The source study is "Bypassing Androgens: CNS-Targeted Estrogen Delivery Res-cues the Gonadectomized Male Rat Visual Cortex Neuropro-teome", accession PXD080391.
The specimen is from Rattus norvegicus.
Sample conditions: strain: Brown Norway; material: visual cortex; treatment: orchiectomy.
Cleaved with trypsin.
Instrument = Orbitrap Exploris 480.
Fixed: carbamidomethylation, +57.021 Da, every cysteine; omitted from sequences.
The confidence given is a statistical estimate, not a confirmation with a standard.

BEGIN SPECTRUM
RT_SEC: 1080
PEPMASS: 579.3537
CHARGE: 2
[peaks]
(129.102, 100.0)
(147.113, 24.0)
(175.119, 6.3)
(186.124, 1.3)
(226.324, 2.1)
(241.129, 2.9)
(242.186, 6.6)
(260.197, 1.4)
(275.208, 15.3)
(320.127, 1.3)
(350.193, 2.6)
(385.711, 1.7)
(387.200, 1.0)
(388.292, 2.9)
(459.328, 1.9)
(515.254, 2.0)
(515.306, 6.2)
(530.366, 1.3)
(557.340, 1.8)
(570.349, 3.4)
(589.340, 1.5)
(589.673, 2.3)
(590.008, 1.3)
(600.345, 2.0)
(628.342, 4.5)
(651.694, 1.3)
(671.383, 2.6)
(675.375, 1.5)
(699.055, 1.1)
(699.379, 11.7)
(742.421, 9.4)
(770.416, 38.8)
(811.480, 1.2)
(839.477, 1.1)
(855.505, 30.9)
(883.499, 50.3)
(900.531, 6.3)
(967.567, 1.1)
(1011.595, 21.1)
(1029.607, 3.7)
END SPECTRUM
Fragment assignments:
y1-H2O 129.102
y1 147.113
b2-NH3 241.129
int. LK 242.186
y2 275.208
b6 2+ 350.193
b7 2+ 385.711
b3 387.200
y3 388.292
y4 459.328
b4 515.254
y5 530.366
precursor-H2O 2+ 570.349
a5 600.345
b5 628.342
a6 671.383
b6 699.379
a7 742.421
b7 770.416
a8 855.505
b8 883.499
b9 1011.595
ID: TREQLAALKK (almost certain, 99%)
Modifications: none | Molecular formula: C50H92N16O15 | Theoretical neutral mass: 1156.6928 Da | Precursor mass error: +0.0 ppm | Bond coverage: 7 of 9 | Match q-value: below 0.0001 | Order taken from the database: T1-E3